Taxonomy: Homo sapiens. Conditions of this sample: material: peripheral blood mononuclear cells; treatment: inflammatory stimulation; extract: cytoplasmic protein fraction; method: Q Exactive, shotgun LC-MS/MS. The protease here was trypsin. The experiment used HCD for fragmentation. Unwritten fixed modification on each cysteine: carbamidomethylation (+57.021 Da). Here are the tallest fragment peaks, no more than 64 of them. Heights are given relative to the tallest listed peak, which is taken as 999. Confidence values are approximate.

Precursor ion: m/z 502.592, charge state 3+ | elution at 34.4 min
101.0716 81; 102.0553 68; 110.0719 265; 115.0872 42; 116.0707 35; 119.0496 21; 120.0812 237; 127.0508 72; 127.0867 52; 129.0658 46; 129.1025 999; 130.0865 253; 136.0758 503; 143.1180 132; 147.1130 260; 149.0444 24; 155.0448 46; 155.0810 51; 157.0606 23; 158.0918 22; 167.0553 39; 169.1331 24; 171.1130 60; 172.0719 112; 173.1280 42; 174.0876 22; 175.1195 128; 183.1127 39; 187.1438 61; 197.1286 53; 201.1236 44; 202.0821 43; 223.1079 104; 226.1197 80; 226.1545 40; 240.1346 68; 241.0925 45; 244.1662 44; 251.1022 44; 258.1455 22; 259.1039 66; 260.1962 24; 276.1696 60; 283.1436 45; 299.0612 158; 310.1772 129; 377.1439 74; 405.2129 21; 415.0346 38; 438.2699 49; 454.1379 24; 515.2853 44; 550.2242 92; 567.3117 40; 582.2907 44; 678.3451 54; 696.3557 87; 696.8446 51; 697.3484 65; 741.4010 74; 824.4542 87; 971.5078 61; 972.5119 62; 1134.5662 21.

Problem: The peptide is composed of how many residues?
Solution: 12 residues in total.

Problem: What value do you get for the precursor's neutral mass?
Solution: Applying (m/z − 1.00728) × 3 yields 1504.754 Da.

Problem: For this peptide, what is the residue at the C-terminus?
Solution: Lysine, symbol K.

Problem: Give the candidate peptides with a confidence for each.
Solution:
1) IGNSYFKEEKYK - 98%

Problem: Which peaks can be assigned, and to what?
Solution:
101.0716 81 unassigned; 102.0553 68 imm(E); 110.0719 265 unassigned; 115.0872 42 unassigned; 116.0707 35 unassigned; 119.0496 21 unassigned; 120.0812 237 imm(F); 127.0508 72 unassigned; 127.0867 52 unassigned; 129.0658 46 unassigned; 129.1025 999 y1-H2O; 130.0865 253 y1-NH3; 136.0758 503 imm(Y); 143.1180 132 a2; 147.1130 260 y1; 149.0444 24 unassigned; 155.0448 46 unassigned; 155.0810 51 unassigned; 157.0606 23 unassigned; 158.0918 22 unassigned; 167.0553 39 unassigned; 169.1331 24 unassigned; 171.1130 60 b2; 172.0719 112 unassigned; 173.1280 42 unassigned; 174.0876 22 unassigned; 175.1195 128 unassigned; 183.1127 39 unassigned; 187.1438 61 unassigned; 197.1286 53 unassigned; 201.1236 44 unassigned; 202.0821 43 unassigned; 223.1079 104 unassigned; 226.1197 80 unassigned; 226.1545 40 unassigned; 240.1346 68 unassigned; 241.0925 45 internal GNS-H2O; 244.1662 44 unassigned; 251.1022 44 unassigned; 258.1455 22 unassigned; 259.1039 66 internal GNS; 260.1962 24 unassigned; 276.1696 60 unassigned; 283.1436 45 unassigned; 299.0612 158 unassigned; 310.1772 129 y2; 377.1439 74 unassigned; 405.2129 21 internal FKE; 415.0346 38 unassigned; 438.2699 49 y3; 454.1379 24 unassigned; 515.2853 44 internal KEEK; 550.2242 92 unassigned; 567.3117 40 y4; 582.2907 44 unassigned; 678.3451 54 y5-H2O; 696.3557 87 y5; 696.8446 51 y11²⁺; 697.3484 65 y11²⁺ 13C; 741.4010 74 unassigned; 824.4542 87 y6; 971.5078 61 y7; 972.5119 62 y7 13C; 1134.5662 21 y8.

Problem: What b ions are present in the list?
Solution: b2.

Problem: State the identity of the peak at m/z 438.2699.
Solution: Ion y3 is the peak at m/z 438.2699: the last 3 residues (KYK), charge 1+.

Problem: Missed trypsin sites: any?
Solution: 2, on the C-terminal side of K7 and K10.